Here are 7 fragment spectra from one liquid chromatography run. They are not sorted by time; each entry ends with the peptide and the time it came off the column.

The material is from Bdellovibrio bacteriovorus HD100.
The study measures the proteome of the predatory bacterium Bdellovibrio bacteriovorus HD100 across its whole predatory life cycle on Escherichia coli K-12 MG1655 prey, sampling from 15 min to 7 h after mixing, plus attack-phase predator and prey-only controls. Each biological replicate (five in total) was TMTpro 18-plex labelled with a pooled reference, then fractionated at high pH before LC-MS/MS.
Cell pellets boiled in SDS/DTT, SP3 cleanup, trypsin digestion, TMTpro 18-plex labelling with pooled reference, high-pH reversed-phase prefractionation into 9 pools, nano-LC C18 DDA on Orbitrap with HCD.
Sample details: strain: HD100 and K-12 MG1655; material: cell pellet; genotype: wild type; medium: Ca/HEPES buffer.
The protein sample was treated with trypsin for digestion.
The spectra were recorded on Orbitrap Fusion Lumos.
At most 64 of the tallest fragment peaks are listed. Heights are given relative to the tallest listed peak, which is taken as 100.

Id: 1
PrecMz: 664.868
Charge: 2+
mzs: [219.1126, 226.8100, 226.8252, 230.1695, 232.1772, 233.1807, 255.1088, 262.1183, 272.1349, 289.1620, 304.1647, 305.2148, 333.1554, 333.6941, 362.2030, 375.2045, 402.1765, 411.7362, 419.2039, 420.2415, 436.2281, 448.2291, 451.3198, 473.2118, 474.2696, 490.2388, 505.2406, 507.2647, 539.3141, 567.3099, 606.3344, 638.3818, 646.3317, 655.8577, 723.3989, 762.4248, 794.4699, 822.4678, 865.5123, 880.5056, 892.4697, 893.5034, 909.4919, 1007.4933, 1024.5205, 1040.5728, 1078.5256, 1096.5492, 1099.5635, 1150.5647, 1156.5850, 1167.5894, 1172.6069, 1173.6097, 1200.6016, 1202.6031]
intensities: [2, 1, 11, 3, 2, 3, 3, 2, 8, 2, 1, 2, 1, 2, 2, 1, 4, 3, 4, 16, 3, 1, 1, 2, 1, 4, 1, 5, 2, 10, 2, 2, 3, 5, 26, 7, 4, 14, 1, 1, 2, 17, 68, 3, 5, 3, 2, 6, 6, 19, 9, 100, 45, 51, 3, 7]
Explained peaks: {"y2-NH3": 272.1349, "y2": 289.1620, "int. FVG": 304.1647, "tag ion": 305.2148, "int. AFN": 333.1554, "int. GVAF": 375.2045, "y3-NH3": 419.2039, "b1": 420.2415, "y3": 436.2281, "y4-NH3": 490.2388, "y4": 507.2647, "a2": 539.3141, "b2": 567.3099, "y5": 606.3344, "a3": 638.3818, "y6-NH3": 646.3317, "precursor-H2O++": 655.8577, "b4": 723.3989, "y7": 762.4248, "a5": 794.4699, "b5": 822.4678, "a6": 865.5123, "y8-NH3": 892.4697, "b6": 893.5034, "y8": 909.4919, "b7": 1040.5728}
Candidates, best first:
1. [TMTpro]-DFVGVAFNR: 99%
tR = 69.3 min

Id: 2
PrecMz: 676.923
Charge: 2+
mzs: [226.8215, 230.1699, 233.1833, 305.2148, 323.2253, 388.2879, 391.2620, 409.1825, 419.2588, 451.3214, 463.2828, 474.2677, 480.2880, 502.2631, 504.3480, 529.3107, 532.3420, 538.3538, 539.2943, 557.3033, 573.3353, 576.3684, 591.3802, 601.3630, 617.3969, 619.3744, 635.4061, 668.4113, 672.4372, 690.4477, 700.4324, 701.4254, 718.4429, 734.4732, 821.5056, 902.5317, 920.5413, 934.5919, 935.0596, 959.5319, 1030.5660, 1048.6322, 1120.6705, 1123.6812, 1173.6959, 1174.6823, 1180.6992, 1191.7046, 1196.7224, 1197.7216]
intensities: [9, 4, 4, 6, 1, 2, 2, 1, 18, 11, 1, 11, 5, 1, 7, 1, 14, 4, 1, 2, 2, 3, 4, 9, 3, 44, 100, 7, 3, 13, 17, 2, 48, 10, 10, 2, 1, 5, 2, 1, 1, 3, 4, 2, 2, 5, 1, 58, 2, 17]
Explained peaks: {"tag ion": 305.2148, "a1": 391.2620, "b1": 419.2588, "y1": 451.3214, "a2": 504.3480, "b2": 532.3420, "y2": 538.3538, "a3": 591.3802, "b3-H2O": 601.3630, "y3-H2O": 617.3969, "b3": 619.3744, "y3": 635.4061, "precursor-NH3++": 668.4113, "a4": 690.4477, "b4-H2O": 700.4324, "b4": 718.4429, "y4": 734.4732, "y5": 821.5056, "b6": 902.5317, "y6": 934.5919}
Candidates, best first:
1. [TMTpro]-NLSVPSK[TMTpro]: 99%
tR = 53.7 min

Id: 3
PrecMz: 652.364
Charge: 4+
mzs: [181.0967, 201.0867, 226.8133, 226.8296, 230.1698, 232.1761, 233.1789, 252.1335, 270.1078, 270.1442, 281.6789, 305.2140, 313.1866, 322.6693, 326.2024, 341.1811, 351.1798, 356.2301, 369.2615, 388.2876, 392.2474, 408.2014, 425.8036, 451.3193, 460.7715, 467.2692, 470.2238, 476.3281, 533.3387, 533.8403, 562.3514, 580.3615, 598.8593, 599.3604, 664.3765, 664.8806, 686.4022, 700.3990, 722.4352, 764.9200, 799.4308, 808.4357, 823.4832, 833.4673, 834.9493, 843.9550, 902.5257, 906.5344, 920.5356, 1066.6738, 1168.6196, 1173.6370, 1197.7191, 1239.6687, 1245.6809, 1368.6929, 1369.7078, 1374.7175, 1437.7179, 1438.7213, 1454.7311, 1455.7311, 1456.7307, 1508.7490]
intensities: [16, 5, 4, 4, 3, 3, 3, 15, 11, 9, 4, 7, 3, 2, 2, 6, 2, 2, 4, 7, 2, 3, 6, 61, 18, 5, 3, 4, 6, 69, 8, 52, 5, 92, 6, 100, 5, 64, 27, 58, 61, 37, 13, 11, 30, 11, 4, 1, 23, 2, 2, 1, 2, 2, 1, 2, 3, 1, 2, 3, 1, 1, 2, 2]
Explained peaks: {"int. AE": 201.0867, "int. APT-H2O": 252.1335, "int. APT": 270.1442, "y2-H2O++": 281.6789, "tag ion": 305.2140, "y3++": 326.2024, "int. APTA": 341.1811, "b1++": 369.2615, "b2++": 425.8036, "y1": 451.3193, "y6++": 460.7715, "int. PTAAE": 470.2238, "b3++": 476.3281, "b4++": 533.8403, "y2-H2O": 562.3514, "y2": 580.3615, "b5++": 599.3604, "b6++": 664.8806, "b7++": 700.3990, "y4": 722.4352, "b8++": 764.9200, "b9-H2O++": 799.4308, "b9++": 808.4357, "y5": 823.4832, "b10-H2O++": 834.9493, "b10++": 843.9550, "y6-H2O": 902.5257, "y6": 920.5356, "b4": 1066.6738, "b5": 1197.7191}
Candidates, best first:
1. [TMTpro]-K[TMTpro]ITDMMAESAPTAAEK[TMTpro]: 99%
tR = 67.0 min

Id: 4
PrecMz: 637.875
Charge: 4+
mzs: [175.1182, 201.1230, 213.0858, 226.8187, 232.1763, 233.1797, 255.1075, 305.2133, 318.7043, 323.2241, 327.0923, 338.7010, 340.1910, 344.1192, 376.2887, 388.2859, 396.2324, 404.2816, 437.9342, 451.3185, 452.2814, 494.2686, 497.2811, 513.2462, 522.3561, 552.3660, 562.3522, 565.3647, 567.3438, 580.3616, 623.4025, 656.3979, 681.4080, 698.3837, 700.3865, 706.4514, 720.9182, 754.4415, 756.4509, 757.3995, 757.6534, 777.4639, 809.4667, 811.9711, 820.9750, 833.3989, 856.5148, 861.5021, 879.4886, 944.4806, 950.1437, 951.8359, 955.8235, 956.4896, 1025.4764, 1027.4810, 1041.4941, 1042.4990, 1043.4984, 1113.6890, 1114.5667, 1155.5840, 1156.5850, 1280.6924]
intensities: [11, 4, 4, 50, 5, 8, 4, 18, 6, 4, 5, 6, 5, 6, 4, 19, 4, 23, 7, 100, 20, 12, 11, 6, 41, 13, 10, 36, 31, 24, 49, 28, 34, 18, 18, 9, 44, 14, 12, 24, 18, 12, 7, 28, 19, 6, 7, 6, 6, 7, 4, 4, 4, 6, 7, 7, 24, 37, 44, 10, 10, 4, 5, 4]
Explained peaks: {"tag ion": 305.2133, "y4-H2O++": 396.2324, "y1": 451.3185, "b1": 452.2814, "y2-H2O": 562.3522, "b2": 565.3647, "y2": 580.3616, "b6++": 656.3979, "y3": 681.4080, "b7++": 720.9182, "b8++": 777.4639, "y4": 809.4667, "b9-H2O++": 811.9711, "b9++": 820.9750, "b10-H2O++": 861.5021, "b5": 879.4886}
Candidates, best first:
1. [TMTpro]-FLAQDK[TMTpro]ELSVQTEK[TMTpro]: 99%
Probable co-eluting peptide: [TMTpro]-VYMGNGDIMTAK[TMTpro], 3+, precursor 636.68. Ions: y2 522.3561, b2 567.3438, y3 623.4025, b3 698.3837, y4 754.4415, b7 1041.4941
tR = 68.2 min

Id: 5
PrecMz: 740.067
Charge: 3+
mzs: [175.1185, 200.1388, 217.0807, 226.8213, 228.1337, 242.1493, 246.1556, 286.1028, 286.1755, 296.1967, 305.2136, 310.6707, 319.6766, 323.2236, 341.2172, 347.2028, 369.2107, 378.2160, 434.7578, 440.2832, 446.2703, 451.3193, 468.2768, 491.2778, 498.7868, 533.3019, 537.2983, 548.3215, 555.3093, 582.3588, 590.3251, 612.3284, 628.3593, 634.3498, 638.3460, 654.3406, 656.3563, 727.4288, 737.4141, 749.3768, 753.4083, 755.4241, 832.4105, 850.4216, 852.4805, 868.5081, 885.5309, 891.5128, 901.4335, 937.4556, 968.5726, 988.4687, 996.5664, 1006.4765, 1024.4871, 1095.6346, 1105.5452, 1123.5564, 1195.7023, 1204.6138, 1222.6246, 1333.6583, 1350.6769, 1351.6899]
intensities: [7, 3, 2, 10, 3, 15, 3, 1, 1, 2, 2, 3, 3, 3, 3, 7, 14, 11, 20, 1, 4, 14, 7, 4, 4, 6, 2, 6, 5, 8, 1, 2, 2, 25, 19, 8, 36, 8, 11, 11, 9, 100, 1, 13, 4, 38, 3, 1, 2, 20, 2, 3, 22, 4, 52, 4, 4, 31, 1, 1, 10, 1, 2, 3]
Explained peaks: {"y1": 175.1185, "int. QV-CO": 200.1388, "int. TD": 217.0807, "int. QV": 228.1337, "int. LQ": 242.1493, "y2": 246.1556, "int. VVS": 286.1755, "tag ion": 305.2136, "int. VLQ": 341.2172, "y3": 347.2028, "a1": 440.2832, "y4": 446.2703, "b1": 468.2768, "y5": 533.3019, "b2-H2O": 537.2983, "b2": 555.3093, "a3": 628.3593, "y6": 634.3498, "b3-H2O": 638.3460, "b3": 656.3563, "a4": 727.4288, "b4-H2O": 737.4141, "y7": 749.3768, "b4": 755.4241, "y8-H2O": 832.4105, "y8": 850.4216, "b5": 868.5081, "y9": 937.4556, "a6": 968.5726, "b6": 996.5664, "y10-H2O": 1006.4765, "y10": 1024.4871, "b7": 1095.6346, "y11-H2O": 1105.5452, "y11": 1123.5564, "y12-H2O": 1204.6138, "y12": 1222.6246, "y13-NH3": 1333.6583, "y13": 1350.6769, "y13 isotope": 1351.6899}
Candidates, best first:
1. [TMTpro]-YSTVLQVVSSTDTSVTAR: 99%
tR = 81.2 min

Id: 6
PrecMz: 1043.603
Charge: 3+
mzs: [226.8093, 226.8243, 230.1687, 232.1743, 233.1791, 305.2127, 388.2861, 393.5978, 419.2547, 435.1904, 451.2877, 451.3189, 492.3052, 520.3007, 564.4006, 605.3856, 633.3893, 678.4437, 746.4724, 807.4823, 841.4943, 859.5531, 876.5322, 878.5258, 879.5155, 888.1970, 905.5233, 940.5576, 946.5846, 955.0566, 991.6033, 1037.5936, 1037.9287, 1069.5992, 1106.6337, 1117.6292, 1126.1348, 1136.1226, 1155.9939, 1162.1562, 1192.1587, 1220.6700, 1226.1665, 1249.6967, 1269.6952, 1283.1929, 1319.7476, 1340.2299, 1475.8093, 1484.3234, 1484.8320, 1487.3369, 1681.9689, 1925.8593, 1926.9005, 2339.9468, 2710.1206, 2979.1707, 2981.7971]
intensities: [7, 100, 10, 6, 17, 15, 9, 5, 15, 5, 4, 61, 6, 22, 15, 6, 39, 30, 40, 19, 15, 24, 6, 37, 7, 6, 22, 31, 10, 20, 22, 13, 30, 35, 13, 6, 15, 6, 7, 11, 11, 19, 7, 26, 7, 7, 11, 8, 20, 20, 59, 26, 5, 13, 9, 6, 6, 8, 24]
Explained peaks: {"tag ion": 305.2127, "b1": 419.2547, "y1": 451.3189, "a2": 492.3052, "b2": 520.3007, "y2": 564.4006, "a3": 605.3856, "b3": 633.3893, "y3": 678.4437, "b4": 746.4724, "y4": 807.4823, "b10++": 841.4943, "b5": 859.5531, "y5": 878.5258, "b11++": 905.5233, "y11++": 940.5576, "b6": 946.5846, "b12++": 955.0566, "y6": 991.6033, "precursor-H2O+++": 1037.5936, "precursor-NH3+++": 1037.9287, "b14++": 1069.5992, "y7": 1106.6337, "b8-NH3": 1117.6292, "b15++": 1126.1348, "y16++": 1192.1587, "y8": 1220.6700, "b17++": 1226.1665, "b9": 1249.6967, "b18++": 1283.1929, "y9": 1319.7476, "b10": 1681.9689}
Candidates, best first:
1. [TMTpro]-NTLLLSSTDK[TMTpro]QVNDIAENIK[TMTpro]: 99%
tR = 80.4 min

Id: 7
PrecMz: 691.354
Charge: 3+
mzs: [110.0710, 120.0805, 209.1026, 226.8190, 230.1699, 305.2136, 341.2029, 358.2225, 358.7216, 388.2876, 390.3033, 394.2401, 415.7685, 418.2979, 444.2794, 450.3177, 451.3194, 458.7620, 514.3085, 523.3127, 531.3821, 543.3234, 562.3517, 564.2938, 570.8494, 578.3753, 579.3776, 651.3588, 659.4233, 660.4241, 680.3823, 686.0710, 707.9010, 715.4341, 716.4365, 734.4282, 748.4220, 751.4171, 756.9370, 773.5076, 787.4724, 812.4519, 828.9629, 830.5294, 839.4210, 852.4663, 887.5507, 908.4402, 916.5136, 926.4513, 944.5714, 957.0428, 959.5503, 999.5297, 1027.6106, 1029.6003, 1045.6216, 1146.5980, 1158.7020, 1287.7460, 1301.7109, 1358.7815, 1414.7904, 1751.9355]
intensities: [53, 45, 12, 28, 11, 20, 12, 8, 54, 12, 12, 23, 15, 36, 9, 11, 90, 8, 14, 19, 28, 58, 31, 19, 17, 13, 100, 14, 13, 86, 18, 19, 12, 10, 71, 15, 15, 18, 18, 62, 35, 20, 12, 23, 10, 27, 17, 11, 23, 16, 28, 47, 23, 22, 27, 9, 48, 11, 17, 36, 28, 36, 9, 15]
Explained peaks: {"immonium H": 110.0710, "immonium F": 120.0805, "tag ion": 305.2136, "y5": 543.3234, "b3": 564.2938, "y6": 680.3823, "y7": 751.4171, "b5": 839.4210, "y8": 852.4663, "b6-H2O": 908.4402, "b6": 926.4513, "y9": 999.5297, "y10": 1146.5980}
Candidates, best first:
1. [TMTpro]-DSGQFSFFTAHPGITR: 99%
Probable co-eluting peptide: [TMTpro]-LLEIGGGTLEAHQK[TMTpro], 3+, precursor 692.08. Ions: y1 451.3194, b2 531.3821, y2 579.3776, b3 660.4241, y3 716.4365, b4 773.5076, y4 787.4724, b5 830.5294, b6 887.5507, y5 916.5136, b7 944.5714, y6 1029.6003, b8 1045.6216, b9 1158.7020, b10 1287.7460, y10 1301.7109, b11 1358.7815, y11 1414.7904
tR = 70.8 min